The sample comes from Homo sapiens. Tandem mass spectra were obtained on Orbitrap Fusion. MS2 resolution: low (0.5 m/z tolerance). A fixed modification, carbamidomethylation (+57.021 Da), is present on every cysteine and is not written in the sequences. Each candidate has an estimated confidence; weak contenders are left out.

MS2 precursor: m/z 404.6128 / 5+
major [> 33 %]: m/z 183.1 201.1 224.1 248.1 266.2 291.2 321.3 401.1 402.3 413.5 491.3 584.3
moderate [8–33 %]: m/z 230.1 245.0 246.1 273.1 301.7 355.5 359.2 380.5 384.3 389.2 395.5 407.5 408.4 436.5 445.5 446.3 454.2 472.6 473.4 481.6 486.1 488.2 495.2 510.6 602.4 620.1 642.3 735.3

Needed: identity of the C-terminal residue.
Residue: lysine (K).

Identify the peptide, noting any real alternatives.
EK(+8.01)K(+8.01)EEEK(+8.01)MEVDEAEK(+8.01)K(+8.01)
Probability: 0.99
Close rivals: none close

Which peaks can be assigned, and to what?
{"248.1": "b2-H2O", "266.2": "b2", "291.2": "y2", "384.3": "b3-H2O", "401.1": "prec-H2O^5", "402.3": "b3", "454.2": "y11^3 or b7-H2O^2", "491.3": "y4", "602.4": "y5-H2O", "642.3": "b5-H2O", "735.3": "y6"}

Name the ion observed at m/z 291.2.
That peak, m/z 291.2, is y2: the last 2 residues (KK), charge 1+.

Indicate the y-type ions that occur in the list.
y2, y4 and y6.